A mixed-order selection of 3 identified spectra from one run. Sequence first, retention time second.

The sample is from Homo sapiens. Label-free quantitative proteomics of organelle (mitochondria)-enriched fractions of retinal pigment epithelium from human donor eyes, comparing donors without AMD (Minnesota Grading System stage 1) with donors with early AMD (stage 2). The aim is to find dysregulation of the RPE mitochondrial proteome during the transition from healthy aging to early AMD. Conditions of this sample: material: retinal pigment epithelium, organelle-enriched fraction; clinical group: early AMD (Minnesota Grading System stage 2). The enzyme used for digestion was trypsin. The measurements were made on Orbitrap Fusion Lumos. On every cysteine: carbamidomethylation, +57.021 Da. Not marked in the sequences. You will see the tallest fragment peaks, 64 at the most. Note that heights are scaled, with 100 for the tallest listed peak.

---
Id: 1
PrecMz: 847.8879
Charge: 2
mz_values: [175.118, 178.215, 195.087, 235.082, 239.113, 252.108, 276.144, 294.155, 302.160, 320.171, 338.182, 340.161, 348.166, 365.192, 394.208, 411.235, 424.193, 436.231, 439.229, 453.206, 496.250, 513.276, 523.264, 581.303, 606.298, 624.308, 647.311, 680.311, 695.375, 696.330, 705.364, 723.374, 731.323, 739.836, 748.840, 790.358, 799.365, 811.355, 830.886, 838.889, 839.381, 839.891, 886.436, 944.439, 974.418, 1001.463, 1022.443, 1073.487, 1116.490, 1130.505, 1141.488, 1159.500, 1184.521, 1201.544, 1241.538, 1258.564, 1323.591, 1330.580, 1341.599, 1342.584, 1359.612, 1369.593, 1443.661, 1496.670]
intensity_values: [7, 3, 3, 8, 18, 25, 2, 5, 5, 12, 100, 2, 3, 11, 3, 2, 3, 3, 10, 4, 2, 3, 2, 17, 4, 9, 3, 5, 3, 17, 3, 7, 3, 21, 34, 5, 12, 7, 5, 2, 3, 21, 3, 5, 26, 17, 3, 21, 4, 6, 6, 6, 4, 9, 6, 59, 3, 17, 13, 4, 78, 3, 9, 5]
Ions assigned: 175.118 y1, 647.311 y7, 424.193 y9(2+), 944.439 y10, 1001.463 y11, 1130.505 y12, 1330.580 y14, 1443.661 y15, 252.108 b2, 365.192 b3, 436.231 b4, 1241.538 y13-H2O, 235.082 b2-NH3, 348.166 b3-NH3, 838.889 parent-H2O(2+), 839.381 parent-NH3(2+)
Best match: NHLAEEGPAEGSGEAAR
How sure: 99%
Elution time: 23.9 minutes

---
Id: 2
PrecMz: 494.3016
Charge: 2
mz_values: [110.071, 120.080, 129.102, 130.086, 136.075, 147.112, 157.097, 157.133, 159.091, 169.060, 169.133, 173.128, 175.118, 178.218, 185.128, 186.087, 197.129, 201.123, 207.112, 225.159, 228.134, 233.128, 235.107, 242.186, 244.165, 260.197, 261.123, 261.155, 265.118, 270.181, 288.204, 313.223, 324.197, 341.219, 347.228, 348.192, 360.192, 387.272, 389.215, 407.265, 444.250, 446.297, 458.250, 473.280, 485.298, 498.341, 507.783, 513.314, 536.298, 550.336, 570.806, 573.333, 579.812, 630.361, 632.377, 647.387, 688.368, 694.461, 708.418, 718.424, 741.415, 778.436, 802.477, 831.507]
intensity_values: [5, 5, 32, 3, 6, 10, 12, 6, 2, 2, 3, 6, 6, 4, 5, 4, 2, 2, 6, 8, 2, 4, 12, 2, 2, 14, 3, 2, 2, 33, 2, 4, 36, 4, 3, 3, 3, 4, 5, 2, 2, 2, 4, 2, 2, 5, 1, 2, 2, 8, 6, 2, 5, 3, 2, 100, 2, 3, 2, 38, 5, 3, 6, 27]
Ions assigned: 175.118 y1, 288.204 y2, 387.272 y3, 550.336 y4, 647.387 y5, 324.197 y5(2+), 718.424 y6, 831.507 y7, 157.097 b2, 270.181 b3, 341.219 b4, 630.361 y5-NH3, 129.102 a2, 242.186 a3, 313.223 a4, 485.298 parent-H2O(2+), 157.133 internal LA-CO, 185.128 internal LA, 233.128 internal PY-CO, 261.123 internal PY, 360.192 internal PYV, 136.075 immonium Y
Best match: GVLAPYVLR
How sure: 99%
Elution time: 75.3 minutes

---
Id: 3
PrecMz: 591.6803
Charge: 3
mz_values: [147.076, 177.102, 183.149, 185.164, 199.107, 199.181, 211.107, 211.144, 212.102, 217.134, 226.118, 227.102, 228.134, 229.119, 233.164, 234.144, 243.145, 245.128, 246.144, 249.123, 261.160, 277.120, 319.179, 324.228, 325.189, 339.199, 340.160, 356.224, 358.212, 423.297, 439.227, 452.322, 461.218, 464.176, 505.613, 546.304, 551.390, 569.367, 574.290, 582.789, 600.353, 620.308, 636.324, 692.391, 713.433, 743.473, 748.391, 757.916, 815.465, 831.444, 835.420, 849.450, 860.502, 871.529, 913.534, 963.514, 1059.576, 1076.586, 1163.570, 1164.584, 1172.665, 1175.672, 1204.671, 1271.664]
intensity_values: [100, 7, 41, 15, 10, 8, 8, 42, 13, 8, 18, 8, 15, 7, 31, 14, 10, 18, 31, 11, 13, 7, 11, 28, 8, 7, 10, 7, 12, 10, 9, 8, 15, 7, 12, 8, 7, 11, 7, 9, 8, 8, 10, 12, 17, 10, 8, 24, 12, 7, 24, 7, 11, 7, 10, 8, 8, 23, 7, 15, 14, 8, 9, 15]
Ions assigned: 147.076 y1, 246.144 y2, 569.367 y5, 913.534 y8, 228.134 b2, 356.224 b3, 600.353 b5, 713.433 b6, 860.502 b7, 1076.586 b9, 1204.671 b10, 229.119 y2-NH3, 211.107 b2-NH3, 339.199 b3-NH3, 324.228 internal PLI, 358.212 internal PFL, 423.297 internal PLIV, 452.322 internal KPLI, 620.308 internal PFLFD
Best match: LNKPFLFDTKPLIVQ
How sure: 99%
Elution time: 105.7 minutes